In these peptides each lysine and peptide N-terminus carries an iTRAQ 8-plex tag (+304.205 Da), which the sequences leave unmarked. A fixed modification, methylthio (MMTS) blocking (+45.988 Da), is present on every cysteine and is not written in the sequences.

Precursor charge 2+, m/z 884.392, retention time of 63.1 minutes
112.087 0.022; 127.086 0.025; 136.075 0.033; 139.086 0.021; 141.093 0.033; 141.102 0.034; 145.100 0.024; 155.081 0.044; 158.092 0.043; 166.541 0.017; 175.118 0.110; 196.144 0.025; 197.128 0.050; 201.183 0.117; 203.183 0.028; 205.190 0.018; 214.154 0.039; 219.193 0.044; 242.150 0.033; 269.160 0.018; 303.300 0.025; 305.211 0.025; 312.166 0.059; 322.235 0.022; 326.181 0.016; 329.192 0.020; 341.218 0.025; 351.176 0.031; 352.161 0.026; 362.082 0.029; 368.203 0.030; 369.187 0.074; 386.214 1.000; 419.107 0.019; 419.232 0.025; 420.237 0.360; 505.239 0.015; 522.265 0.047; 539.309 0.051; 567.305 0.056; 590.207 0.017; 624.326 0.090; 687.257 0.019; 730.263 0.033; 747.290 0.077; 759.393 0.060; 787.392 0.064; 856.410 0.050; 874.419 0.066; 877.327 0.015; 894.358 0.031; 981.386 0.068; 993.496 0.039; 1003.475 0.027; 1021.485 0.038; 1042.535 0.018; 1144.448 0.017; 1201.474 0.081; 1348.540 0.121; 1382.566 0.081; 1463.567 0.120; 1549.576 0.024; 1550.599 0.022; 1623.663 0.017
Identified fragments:
mz,ion
386.214,y(4)
420.237,b(1)
1348.540,y(12)
175.118,y(1)
624.326,b(3)
1201.474,y(11)
1382.566,b(9)
747.290,y(7)
369.187,y(4)-NH3
981.386,y(9)
874.419,b(5)
787.392,b(4)
759.393,a(4)
312.166,y(3)-NH3
567.305,b(2)
539.309,a(2)
856.410,b(5)-H2O
155.081,int GP
158.092,y(1)-NH3
993.496,a(6)
1021.485,b(6)
136.075,imm Y
730.263,y(7)-NH3
894.358,y(8)
368.203,y(4)-H2O
362.082,int PCD
1003.475,b(6)-H2O
127.086,int GP-CO
305.211,cleaved tag
112.087,imm R-NH3
329.192,y(3)
419.107,int PCDG
1144.448,y(10)
877.327,y(8)-NH3
Sequence: DFGYSFPCDGPGR
Chance of being right: 0.99
Also possible: none found
Modifications: only the fixed ones
Calculated monoisotopic mass: 1766.7699 Da
Cleavages seen: 9 of 12
Measured neutral mass: 1766.769 Da
Stretches of unproven order: P7-D9, P11-G12

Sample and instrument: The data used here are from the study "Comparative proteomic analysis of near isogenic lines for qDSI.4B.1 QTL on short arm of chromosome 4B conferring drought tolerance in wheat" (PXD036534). The biological source of the sample is Triticum aestivum. Experimental condition: strain: near-isogenic line pair qDSI.4B.1-8; material: flag leaf; time: 7 days after anthesis; fraction: 8. Digestion enzyme: trypsin. Spectra were acquired on Q Exactive HF.